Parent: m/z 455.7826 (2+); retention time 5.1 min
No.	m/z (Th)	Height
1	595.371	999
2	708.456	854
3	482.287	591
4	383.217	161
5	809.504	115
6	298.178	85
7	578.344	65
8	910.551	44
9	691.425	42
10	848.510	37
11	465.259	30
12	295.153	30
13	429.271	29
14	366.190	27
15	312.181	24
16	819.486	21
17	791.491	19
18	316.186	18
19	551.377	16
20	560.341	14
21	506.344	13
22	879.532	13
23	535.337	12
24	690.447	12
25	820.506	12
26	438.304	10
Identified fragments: 295.153 y2-NH3, 298.178 b3-H2O, 312.181 y2, 316.186 b3, 366.190 y3-NH3, 383.217 y3, 429.271 b4, 465.259 y4-NH3, 482.287 y4, 578.344 y5-NH3, 595.371 y5, 691.425 y6-NH3, 708.456 y6, 791.491 y7-H2O, 809.504 y7, 910.551 precursor
Candidate: TTIIVAHR
Assignment confidence: high
Chemical formula: C40H71N13O11
Monoisotopic mass: 909.5396 Da
Precursor mass error: +12.1 ppm
Intensity explained: 95%
Bond coverage: 6 of 7
Neutral mass: 909.551 Da
Order not fixed by the main ion series: H7-R8

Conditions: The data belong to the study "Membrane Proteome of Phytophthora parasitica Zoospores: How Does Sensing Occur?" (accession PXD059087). The material is from Phytophthora nicotianae. Flagella and cell bodies separated, membrane proteins enriched (Mem-PER kit), SDS-PAGE gel bands trypsin-digested, C18 desalted; nanoElute C18 Aurora column, timsTOF Pro, positive DDA-PASEF, PEAKS label-free quantification. Sample details: material: zoospore flagella membrane fraction; time: zoospore stage; medium: V8 liquid medium, then 2% water agar for 7 days, zoospores released in water; extract: membrane-enriched (Mem-PER), SDS-PAGE gel band in-gel tryptic digest. Digest: trypsin. Recorded on timsTOF Pro.